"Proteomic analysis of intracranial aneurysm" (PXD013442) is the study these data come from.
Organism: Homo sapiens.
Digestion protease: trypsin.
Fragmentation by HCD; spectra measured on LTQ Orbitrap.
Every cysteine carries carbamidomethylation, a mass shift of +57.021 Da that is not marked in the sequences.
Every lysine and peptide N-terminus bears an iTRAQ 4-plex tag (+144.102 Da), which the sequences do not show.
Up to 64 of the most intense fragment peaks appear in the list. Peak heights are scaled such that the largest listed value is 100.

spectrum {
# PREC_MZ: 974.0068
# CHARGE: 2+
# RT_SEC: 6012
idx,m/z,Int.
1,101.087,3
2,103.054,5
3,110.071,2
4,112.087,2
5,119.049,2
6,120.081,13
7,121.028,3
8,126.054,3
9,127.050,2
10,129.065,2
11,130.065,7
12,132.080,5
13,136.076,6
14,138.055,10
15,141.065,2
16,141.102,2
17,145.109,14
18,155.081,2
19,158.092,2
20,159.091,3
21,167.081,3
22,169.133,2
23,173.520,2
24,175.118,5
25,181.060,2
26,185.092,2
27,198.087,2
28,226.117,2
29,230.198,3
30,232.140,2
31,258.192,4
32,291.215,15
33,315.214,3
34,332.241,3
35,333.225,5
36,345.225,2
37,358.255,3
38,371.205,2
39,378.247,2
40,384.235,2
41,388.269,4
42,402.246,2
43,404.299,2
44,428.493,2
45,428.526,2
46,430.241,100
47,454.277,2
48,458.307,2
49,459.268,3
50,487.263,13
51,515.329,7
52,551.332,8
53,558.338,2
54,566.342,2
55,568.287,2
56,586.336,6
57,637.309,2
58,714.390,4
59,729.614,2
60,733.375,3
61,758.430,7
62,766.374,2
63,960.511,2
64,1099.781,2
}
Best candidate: LGN[+0.9840]GVQCLAMGWGLLGR - 0.99
Monoisotopic mass: 1945.9988 Da | Error: +0.1 ppm | Bonds covered: 13 of 16 | Protein match: Neutrophil elastase (ELANE, P08246) | Measured neutral mass: 1945.999 Da
Peak annotations:
b3	430.241
whole tag	145.109
b4	487.263
y7	758.430
y5	515.329
b5	586.336
y1	175.118
b1	258.192
b6	714.390
a4	459.268
W immonium	159.091
a1	230.198
b2	315.214
y3	345.225
y4	458.307
y1-NH3	158.092
y9	960.511
a3	402.246
a5	558.338
R-NH3 immonium	112.087
y2	232.140